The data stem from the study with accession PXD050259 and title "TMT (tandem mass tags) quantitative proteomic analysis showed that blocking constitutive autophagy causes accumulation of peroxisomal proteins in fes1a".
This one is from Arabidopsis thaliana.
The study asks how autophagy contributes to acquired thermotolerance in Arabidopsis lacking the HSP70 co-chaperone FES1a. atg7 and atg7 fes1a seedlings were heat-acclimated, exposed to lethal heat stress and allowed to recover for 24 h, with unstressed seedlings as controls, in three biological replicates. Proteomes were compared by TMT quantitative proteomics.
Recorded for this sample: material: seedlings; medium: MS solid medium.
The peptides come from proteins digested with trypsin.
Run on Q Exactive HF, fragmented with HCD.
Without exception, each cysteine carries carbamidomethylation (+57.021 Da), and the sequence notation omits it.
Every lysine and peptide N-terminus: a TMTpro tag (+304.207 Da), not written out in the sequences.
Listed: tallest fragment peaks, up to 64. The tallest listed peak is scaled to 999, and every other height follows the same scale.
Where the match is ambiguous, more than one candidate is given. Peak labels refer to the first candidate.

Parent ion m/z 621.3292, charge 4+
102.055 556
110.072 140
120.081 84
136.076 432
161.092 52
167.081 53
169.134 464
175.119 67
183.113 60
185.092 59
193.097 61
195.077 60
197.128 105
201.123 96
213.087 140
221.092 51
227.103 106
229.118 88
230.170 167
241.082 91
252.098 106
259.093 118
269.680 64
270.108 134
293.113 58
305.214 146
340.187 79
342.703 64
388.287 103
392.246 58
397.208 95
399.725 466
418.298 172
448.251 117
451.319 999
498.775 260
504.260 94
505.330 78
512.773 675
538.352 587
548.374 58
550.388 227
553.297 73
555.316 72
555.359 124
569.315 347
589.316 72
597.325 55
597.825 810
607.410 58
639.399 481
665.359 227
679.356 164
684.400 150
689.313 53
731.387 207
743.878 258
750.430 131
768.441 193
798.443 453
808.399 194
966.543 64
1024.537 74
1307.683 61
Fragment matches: 102.055: immonium E | 110.072: immonium H | 136.076: immonium Y | 193.097: internal GY-CO | 201.123: internal EV-CO | 221.092: internal GY | 227.103: internal PE | 229.118: internal EV | 241.082: internal EE-H2O | 259.093: internal EE | 269.680: y(2)++ | 293.113: internal YE | 305.214: intact tag | 340.187: internal PEL | 342.703: b(3)++ | 397.208: internal PELG | 399.725: b(4)++ | 418.298: b(1) | 448.251: b(5)++ | 451.319: y(1) | 498.775: y(6)++ | 504.260: b(6)-NH3++ | 512.773: b(6)++ | 538.352: y(2) | 555.359: b(2) | 569.315: b(7)++ | 589.316: b(8)-NH3++ | 597.825: b(8)++ | 639.399: y(3) | 679.356: b(9)++ | 684.400: b(3) | 689.313: internal PELGYE | 743.878: b(10)++ | 750.430: y(4)-H2O | 768.441: y(4) | 798.443: b(4) | 808.399: b(11)++ | 1024.537: b(6)
Top hit: IHENPELGYEEVETSK (confidence 99%)
Modifications: only the fixed ones
Calculated monoisotopic mass: 2481.2884 Da
Bonds covered: 15 of 15
Precursor neutral mass: 2481.288 Da
Residues the ladder does not order: none